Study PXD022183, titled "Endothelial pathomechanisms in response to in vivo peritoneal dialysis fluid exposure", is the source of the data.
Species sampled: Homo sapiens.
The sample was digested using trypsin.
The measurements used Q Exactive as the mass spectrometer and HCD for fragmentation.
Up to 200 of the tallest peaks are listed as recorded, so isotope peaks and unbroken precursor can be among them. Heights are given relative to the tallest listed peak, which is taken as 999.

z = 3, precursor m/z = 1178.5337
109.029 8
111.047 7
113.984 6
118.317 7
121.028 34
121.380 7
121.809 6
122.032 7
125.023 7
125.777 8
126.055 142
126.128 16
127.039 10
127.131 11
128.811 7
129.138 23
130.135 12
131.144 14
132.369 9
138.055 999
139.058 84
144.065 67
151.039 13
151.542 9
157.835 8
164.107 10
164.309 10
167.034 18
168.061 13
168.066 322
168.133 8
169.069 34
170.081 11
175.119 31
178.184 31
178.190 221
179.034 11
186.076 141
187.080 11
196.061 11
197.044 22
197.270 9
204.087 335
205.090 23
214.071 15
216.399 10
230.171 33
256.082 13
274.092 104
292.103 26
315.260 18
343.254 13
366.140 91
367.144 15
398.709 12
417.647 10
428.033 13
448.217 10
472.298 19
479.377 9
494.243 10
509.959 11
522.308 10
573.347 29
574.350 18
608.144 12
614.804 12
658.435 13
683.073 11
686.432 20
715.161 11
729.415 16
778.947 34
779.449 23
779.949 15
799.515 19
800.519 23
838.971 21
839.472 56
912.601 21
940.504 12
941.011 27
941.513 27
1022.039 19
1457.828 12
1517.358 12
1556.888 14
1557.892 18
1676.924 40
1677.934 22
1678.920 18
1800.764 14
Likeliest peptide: (tmt)-IETILLNGTDR with an N-glycan of about 2060 Da, composition not settled, probability 90%
Measured neutral mass: 3532.579 Da
Assigned peaks:
- oxonium HexNAc fragment, 138.055
- oxonium HexNAc, 204.087
- oxonium HexNAc-2H2O, 168.066
- oxonium HexNAc-H2O, 186.076
- oxonium NeuAc-H2O, 274.092
- oxonium HexHexNAc, 366.140
- oxonium HexNAc fragment isotope, 139.058
- oxonium HexNAc fragment, 144.065
- Y1+, 1676.924
- oxonium HexNAc-2H2O isotope, 169.069
- intact tag, 230.171
- y1+, 175.119
- b3+, 573.347
- Y2++ isotope, 941.011
- Y2++ 2nd isotope, 941.513
- oxonium NeuAc, 292.103
- oxonium HexNAc isotope, 205.090
- tag reporter, 129.138
- Y1+ isotope, 1677.934
- Y1++, 838.971
- b6+, 912.601
- b4+, 686.432
- b5+, 799.515
- b2+, 472.298
- b3+ isotope, 574.350
- a1+, 315.260
- tag reporter, 126.128
- oxonium HexHexNAc isotope, 367.144
- tag reporter, 131.144
- b1+, 343.254
- a4+, 658.435
- Y2++, 940.504
- tag reporter, 130.135
- tag reporter, 127.131
- oxonium HexNAc-H2O isotope, 187.080